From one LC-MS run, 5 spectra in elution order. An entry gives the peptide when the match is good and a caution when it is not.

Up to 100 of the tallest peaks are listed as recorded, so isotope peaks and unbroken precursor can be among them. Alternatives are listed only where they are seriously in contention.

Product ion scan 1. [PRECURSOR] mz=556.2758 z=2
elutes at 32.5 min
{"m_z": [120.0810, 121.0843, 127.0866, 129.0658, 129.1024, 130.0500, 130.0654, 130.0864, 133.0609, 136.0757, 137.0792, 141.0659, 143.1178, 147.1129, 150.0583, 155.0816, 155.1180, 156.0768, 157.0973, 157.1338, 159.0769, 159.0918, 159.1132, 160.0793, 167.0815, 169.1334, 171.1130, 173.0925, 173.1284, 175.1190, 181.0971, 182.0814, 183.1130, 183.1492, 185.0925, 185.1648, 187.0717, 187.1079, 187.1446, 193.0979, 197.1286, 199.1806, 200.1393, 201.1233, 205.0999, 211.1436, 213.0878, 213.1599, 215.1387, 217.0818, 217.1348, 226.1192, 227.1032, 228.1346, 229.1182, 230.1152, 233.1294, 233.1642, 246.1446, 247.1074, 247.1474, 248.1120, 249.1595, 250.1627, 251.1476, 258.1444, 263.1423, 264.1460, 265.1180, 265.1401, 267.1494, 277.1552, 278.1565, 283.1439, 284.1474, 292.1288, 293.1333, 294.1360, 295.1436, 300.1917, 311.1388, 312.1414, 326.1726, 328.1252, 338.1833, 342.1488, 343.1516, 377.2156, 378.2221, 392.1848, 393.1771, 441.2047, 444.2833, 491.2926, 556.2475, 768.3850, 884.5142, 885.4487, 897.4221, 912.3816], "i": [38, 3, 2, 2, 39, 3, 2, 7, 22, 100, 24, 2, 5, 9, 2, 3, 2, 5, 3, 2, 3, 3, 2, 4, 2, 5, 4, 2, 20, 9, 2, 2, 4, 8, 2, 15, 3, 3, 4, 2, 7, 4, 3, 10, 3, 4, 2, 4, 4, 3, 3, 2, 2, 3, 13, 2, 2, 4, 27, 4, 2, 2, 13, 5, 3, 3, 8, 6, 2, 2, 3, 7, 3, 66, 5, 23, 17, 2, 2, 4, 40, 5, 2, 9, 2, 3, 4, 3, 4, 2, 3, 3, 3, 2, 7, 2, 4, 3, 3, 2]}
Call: no reliable match

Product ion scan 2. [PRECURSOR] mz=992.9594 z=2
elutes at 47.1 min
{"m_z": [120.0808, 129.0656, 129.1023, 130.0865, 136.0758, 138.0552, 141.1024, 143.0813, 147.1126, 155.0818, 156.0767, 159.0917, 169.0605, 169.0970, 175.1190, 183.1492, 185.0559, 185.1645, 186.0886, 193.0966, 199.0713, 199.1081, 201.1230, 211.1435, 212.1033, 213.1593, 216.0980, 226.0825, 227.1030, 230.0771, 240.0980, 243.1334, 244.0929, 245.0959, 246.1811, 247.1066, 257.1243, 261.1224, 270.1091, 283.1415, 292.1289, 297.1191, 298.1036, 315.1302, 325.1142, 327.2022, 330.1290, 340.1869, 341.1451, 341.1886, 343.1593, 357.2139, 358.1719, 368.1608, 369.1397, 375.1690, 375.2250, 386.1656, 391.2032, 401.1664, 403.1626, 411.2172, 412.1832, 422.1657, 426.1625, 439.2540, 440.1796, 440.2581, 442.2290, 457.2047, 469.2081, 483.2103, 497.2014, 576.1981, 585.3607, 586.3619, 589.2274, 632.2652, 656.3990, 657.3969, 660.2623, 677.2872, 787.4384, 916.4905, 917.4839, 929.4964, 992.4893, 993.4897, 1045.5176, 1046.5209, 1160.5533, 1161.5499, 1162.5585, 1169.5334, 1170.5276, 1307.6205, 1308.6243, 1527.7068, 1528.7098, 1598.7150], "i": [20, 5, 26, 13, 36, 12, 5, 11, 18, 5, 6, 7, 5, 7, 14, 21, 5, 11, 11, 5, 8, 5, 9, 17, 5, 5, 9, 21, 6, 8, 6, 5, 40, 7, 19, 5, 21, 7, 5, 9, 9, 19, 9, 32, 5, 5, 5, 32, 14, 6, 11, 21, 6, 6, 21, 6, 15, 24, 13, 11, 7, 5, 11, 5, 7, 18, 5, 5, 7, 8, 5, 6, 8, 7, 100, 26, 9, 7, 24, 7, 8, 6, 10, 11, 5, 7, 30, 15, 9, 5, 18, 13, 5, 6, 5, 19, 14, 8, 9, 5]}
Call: no peptide assigned

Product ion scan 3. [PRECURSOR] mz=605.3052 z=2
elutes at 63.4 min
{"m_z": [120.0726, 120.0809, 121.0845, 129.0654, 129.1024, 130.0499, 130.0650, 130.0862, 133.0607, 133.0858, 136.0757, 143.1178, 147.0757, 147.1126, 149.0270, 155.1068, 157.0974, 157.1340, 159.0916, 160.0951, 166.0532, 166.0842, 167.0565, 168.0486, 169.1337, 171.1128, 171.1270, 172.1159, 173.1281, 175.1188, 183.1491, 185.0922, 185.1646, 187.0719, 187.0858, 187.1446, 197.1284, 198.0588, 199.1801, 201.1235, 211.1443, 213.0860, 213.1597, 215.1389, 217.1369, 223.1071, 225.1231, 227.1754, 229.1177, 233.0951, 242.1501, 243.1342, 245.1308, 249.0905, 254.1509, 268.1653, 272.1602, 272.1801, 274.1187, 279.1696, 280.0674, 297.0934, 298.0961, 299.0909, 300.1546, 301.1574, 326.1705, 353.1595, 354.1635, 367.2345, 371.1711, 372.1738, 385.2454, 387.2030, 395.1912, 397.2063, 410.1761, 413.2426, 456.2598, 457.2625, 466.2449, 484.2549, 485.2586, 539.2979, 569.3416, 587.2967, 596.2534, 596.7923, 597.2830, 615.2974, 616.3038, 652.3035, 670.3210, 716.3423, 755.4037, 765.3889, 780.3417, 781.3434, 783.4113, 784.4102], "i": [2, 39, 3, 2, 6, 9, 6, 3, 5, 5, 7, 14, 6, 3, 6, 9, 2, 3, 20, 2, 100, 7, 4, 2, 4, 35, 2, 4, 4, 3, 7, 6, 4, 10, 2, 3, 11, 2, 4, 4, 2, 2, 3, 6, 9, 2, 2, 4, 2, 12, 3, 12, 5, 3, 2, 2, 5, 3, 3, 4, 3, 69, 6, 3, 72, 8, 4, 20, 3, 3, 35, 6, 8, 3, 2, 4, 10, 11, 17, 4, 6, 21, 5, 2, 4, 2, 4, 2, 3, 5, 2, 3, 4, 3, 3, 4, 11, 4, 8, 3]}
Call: no peptide assigned

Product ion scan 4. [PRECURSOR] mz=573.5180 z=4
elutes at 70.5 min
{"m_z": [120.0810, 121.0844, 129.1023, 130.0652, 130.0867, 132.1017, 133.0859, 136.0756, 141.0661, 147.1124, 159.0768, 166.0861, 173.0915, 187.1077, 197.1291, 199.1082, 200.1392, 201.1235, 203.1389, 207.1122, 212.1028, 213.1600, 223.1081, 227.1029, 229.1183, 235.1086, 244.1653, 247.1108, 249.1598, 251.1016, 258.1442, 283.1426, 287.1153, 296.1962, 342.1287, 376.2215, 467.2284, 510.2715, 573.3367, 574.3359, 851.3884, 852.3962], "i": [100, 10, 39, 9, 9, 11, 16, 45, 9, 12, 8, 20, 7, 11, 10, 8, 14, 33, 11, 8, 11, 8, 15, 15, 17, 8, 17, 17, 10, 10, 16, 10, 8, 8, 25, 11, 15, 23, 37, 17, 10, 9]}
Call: not identified

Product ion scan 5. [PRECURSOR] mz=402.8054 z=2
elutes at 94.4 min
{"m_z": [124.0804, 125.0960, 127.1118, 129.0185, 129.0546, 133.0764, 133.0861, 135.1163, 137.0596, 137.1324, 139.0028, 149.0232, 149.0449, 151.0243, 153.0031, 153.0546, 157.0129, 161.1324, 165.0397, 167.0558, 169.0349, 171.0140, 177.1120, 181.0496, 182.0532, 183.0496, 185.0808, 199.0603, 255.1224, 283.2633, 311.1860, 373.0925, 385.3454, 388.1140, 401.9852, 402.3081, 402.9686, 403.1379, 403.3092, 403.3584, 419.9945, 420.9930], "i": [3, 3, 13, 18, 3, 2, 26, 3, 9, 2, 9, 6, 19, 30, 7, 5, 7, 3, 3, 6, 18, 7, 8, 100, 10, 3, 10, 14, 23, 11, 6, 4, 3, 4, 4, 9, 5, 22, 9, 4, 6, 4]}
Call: no peptide assigned

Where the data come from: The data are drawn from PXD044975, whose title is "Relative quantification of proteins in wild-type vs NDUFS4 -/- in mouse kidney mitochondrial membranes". Organism(s): Mus musculus. Experimental condition: material: kidney mitochondrial membranes; genotype: Ndufs4 knockout (-/-); health: Leigh syndrome model; time: age 4-5 weeks. For digestion, trypsin was used. Which instrument and fragmentation? Q Exactive HF and HCD.